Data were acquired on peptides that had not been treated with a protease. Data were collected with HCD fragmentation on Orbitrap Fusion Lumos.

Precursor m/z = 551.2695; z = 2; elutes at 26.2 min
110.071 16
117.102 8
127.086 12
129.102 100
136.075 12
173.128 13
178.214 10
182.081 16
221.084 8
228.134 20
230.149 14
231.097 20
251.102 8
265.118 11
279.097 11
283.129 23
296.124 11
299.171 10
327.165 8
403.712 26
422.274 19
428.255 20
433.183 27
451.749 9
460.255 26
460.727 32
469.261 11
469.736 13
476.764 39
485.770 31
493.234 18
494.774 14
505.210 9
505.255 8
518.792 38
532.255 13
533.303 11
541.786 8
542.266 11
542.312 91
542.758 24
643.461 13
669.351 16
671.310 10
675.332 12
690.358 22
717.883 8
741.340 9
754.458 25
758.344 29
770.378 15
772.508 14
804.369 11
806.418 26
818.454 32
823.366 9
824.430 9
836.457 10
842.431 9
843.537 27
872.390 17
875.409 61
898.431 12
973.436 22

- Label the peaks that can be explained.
  182.081 (y1 +Y), 296.124 (y2 +N), 433.183 (y3 +H), 532.255 (y4 +V), 758.344 (y6 +PE), 872.390 (y7 +N), 973.436 (y8 +T), 230.149 (b2 +KT), 669.351 (b6), 806.418 (b7 +H), 403.712 (b7²⁺), 460.727 (b8²⁺ +N), 279.097 (y2-NH3), 327.165 (b3-NH3), 542.266 (p-H2O²⁺), 542.758 (p-NH3²⁺), 110.071 (immonium H), 136.075 (immonium Y)

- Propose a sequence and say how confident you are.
  KTNPEVHNY
Certainty: 0.99
Another precursor seems to contribute: VQAEGEAEAAK [z=2] - 228.134 (b2), 299.171 (b3), 675.332 (y7), 804.369 (y8), 875.409 (y9)